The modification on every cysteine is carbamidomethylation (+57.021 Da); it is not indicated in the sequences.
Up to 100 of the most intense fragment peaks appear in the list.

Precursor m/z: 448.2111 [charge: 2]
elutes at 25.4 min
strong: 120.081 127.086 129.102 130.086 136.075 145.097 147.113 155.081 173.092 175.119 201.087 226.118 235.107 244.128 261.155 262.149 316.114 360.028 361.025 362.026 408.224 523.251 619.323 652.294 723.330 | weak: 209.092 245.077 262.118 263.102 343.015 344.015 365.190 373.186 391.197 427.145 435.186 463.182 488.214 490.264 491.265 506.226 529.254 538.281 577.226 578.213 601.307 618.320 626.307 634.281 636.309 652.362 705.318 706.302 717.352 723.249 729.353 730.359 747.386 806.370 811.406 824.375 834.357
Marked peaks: 145.097 = a2, 129.102 = y1-H2O, 120.081 = immonium F, 173.092 = b2, 723.330 = y6, 155.081 = b2-H2O, 261.155 = y2, 316.114 = internal AED, 652.294 = y5, 226.118 = b3-H2O, 147.113 = y1, 523.251 = y4, 408.224 = y3, 130.086 = y1-NH3, 244.128 = b3, 201.087 = internal AE, 235.107 = internal DF-CO, 634.281 = y5-H2O, 245.077 = internal ED, 824.375 = y7, 263.102 = internal DF, 391.197 = y3-NH3, 262.118 = internal FN, 463.182 = internal AEDF, 506.226 = y4-NH3, 806.370 = y7-H2O, 706.302 = y6-NH3, 705.318 = y6-H2O
Candidate peptides:
1. ATAEDFNK, probability 0.99
Precursor mass error: -0.7 ppm
Order taken from the database: none

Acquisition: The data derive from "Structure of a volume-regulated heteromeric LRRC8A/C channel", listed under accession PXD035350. Species listed for the study: Homo sapiens and Mus musculus. The proteins were cleaved with trypsin. The peptides were measured on Orbitrap Exploris 480.